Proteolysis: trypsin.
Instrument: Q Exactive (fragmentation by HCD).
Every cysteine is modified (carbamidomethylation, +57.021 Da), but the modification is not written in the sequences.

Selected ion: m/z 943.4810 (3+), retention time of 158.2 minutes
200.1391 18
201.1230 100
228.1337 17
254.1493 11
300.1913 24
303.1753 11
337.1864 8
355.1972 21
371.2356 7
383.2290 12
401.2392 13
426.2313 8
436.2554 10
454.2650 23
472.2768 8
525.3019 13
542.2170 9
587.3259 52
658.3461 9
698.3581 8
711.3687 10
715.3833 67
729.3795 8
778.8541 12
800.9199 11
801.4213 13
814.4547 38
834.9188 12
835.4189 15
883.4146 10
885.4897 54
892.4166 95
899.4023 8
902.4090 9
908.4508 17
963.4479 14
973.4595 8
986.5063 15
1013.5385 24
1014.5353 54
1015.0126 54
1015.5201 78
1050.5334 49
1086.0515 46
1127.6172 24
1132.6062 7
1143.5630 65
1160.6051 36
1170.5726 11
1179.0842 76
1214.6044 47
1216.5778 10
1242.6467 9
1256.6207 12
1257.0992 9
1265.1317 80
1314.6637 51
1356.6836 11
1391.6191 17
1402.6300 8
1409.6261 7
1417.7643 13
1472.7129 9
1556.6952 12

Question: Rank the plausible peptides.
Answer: TVVTAADAAGRFPSQNDLEAVQGNIQR
Estimated probability: 99%

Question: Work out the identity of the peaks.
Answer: {"200.1391": "int VQ-CO", "201.1230": "b(2)", "228.1337": "int VQ", "300.1913": "b(3)", "303.1753": "y(2)", "383.2290": "b(4)-H2O", "401.2392": "b(4)", "454.2650": "b(5)-H2O", "472.2768": "b(5)", "525.3019": "b(6)-H2O", "542.2170": "int PSQND", "587.3259": "y(5)", "658.3461": "b(7)", "698.3581": "y(6)-NH3", "711.3687": "b(8)-H2O", "715.3833": "y(6)", "729.3795": "b(8)", "814.4547": "y(7)", "834.9188": "y(15)^2+", "835.4189": "y(15)^2+ isotope", "885.4897": "y(8)", "908.4508": "y(16)^2+", "986.5063": "y(17)^2+", "1013.5385": "b(11)", "1014.5353": "y(9)", "1015.0126": "y(18)^2+", "1015.5201": "y(18)^2+ isotope", "1050.5334": "y(19)^2+", "1086.0515": "y(20)^2+", "1127.6172": "y(10)", "1132.6062": "a(12)", "1143.5630": "y(21)^2+", "1160.6051": "b(12)", "1170.5726": "y(22)-NH3^2+", "1179.0842": "y(22)^2+", "1214.6044": "y(23)^2+", "1242.6467": "y(11)", "1256.6207": "y(24)-NH3^2+", "1265.1317": "y(24)^2+", "1314.6637": "y(25)^2+", "1356.6836": "y(12)"}

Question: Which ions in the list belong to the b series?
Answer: b2, b3, b4, b5, b7, b8, b11 and b12.

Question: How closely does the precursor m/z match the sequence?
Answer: The calculated value is m/z 943.4810, and the resulting error is 0.0 ppm.